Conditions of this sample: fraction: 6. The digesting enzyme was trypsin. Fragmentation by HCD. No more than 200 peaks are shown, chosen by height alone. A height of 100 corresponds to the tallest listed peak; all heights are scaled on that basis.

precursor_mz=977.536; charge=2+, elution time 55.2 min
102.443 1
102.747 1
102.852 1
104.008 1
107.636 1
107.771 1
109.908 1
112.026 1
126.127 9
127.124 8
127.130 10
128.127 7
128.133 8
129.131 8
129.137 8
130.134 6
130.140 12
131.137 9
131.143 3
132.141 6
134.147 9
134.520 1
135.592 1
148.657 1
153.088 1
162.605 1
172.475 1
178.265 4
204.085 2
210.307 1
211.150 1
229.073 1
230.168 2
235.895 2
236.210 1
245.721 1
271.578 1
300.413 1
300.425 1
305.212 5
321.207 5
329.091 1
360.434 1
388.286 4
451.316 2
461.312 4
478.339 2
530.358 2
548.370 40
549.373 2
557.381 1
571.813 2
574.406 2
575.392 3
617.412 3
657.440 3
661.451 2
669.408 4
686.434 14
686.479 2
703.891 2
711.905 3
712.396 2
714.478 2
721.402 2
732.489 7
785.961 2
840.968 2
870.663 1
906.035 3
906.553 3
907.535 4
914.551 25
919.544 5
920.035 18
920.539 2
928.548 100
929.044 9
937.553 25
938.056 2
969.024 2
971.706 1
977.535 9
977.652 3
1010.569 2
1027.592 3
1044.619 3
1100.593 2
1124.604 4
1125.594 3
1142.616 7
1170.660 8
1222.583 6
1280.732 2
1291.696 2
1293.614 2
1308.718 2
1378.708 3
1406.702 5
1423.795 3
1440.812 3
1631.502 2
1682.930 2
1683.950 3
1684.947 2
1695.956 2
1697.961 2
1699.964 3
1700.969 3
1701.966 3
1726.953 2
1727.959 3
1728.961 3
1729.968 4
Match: [TMTpro]-RRS[Phospho]PPEDAIPK[TMTpro] [0.95]
Mods: a TMTpro tag on the N-terminus, phosphorylation on S3 and a TMTpro tag on K11; Formula: C70[13C]14H143N20[15N]4O26P; Monoisotopic mass: 1953.0694 Da; Matched intensity: 59%; Bond coverage: 7 of 10; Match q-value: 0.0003; Order taken from the database: P4-D7
Fragment matches:
451.32,y1+
548.37,y2+
661.45,y3+
732.49,y4+
1170.66,y8+
461.31,b1+
617.41,b2+
1222.58,b7+
1293.61,b8+
1406.70,b9+
530.36,y2-H2O+
714.48,y4-H2O+
686.43,b3-H3PO4+
1124.60,b7-H3PO4+
1308.72,b9-H3PO4+
1378.71,a9+
928.55,prec-H3PO4++
969.02,prec-NH3++
977.54,prec++
305.21,intact tag
126.13,tag reporter
127.12,tag reporter
127.13,tag reporter
128.13,tag reporter
128.13,tag reporter
129.13,tag reporter
129.14,tag reporter
130.13,tag reporter
130.14,tag reporter
131.14,tag reporter
131.14,tag reporter
132.14,tag reporter
134.15,tag reporter
549.37,y2+ iso1
929.04,prec-H3PO4++ iso1